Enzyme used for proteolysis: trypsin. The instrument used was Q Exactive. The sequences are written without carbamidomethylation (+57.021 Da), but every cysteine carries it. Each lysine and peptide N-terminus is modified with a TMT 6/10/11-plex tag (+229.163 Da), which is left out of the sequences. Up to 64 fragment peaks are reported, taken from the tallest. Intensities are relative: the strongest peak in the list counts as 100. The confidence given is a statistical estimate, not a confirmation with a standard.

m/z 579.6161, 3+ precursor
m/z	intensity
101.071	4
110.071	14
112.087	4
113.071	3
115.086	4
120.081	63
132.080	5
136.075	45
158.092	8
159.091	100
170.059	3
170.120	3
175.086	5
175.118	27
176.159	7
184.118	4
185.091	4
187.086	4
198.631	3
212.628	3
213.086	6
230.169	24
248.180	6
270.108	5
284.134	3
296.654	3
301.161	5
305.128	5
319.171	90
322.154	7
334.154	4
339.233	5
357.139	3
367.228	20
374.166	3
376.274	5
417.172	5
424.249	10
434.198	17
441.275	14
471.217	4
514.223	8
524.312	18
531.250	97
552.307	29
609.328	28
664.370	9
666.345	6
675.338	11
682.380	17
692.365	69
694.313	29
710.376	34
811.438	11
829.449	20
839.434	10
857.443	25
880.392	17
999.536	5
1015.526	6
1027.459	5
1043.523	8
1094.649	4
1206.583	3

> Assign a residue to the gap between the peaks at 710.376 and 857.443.
Difference 147.067, in line with phenylalanine (F) (residue mass 147.068).

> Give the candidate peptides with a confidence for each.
{"HGQGTFWYPDGSR": "99%"}

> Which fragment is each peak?
159.091 immonium W, 531.250 y5, 319.171 y3, 692.365 b5-H2O, 120.081 immonium F, 136.075 immonium Y, 710.376 b5, 552.307 b3, 694.313 y6, 609.328 b4, 175.118 y1, 857.443 b6, 230.169 intact tag, 367.228 b1, 829.449 a6, 524.312 a3, 682.380 a5, 880.392 y7, 434.198 y4, 110.071 immonium H, 424.249 b2, 839.434 b6-H2O, 158.092 y1-NH3, 514.223 y5-NH3, 1043.523 b7, 213.086 internal PD, 1015.526 a7, 270.108 internal PDG, 339.233 a1, 301.161 y3-H2O, 1027.459 y8, 417.172 y4-NH3, 334.154 internal FW, 112.087 immonium R-NH3, 184.118 b1++, 185.091 internal PD-CO, 101.071 immonium Q, 1206.583 b8, 357.139 internal PDGS, 296.654 b4-NH3++, 212.628 b2++

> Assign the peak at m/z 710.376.
m/z 710.376 is due to b5, that is, the first 5 residues (HGQGT), charge 1+.